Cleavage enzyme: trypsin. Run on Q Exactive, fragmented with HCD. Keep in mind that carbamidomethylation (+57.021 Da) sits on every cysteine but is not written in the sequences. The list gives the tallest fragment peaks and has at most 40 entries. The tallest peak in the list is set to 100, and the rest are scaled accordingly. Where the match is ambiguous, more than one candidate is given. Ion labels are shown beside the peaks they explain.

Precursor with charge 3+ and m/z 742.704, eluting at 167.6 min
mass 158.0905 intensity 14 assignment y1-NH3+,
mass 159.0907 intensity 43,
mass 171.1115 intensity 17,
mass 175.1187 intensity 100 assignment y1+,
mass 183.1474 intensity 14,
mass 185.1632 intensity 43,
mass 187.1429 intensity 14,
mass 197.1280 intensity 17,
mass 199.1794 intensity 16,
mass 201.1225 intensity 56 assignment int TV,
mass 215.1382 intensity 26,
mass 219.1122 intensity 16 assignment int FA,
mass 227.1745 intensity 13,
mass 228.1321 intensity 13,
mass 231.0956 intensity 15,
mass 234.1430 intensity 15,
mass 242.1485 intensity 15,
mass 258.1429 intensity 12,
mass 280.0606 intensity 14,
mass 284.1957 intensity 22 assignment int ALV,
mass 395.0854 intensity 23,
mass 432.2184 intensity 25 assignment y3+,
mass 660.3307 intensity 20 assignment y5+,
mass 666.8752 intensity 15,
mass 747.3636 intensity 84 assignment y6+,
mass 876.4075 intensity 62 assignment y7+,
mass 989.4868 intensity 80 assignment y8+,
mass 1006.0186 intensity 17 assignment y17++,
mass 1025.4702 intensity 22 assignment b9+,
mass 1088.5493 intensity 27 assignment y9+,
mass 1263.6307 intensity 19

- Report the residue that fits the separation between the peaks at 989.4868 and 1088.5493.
  The interval measures 99.0625 and matches valine (V), residue mass 99.0684.

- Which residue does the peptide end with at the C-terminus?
  Arginine, i.e. R.

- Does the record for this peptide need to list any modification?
  No, there is none to report.

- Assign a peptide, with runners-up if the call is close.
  {"QSFTVEDFALVLESIDQER": 0.99}

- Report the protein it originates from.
  Sacsin (Sacs, Q9JLC8), residues 2395 to 2413.